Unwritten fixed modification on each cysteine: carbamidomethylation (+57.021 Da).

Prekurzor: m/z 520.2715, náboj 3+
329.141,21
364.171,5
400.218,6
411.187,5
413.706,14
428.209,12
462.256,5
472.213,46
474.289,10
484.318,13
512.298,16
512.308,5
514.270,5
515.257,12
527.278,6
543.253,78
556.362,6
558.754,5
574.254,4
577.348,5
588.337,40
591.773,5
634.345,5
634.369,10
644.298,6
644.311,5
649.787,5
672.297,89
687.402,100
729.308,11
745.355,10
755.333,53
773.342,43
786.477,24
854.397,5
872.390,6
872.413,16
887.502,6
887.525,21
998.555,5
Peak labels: y4 at 474.289, y5 +N at 588.337, y6 +V at 687.402, y7 +V at 786.477, y8 +T at 887.525, b4 at 472.213, b5 +A at 543.253, b6 +E at 672.297, b7 +T at 773.342, b8 +V at 872.413, y9-H2O at 998.555, b7-H2O at 755.333, b8-H2O at 854.397, b11-H2O++ at 591.773, a5 at 515.257, a6 at 644.298, precursor-H2O+++ at 514.270
Ranking:
  RADEAETVVNDVIK (99%)
Elemental formula: C65H111N19O25; Precursor mass error: -4.6 ppm; Matched intensity: 75%; Protein match: TATA-box-binding protein (tbp, A0ABY6HRB7); Location: 74-87; Neutral mass: 1557.793 Da

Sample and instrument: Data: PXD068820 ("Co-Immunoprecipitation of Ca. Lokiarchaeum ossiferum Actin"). Sample organism: Candidatus Lokiarchaeum ossiferum. Sample conditions: material: formaldehyde-crosslinked cell lysate; treatment: IgG beads (control); extract: immunoprecipitation, on-bead digest. Digestion: trypsin. For these measurements the instrument was timsTOF HT.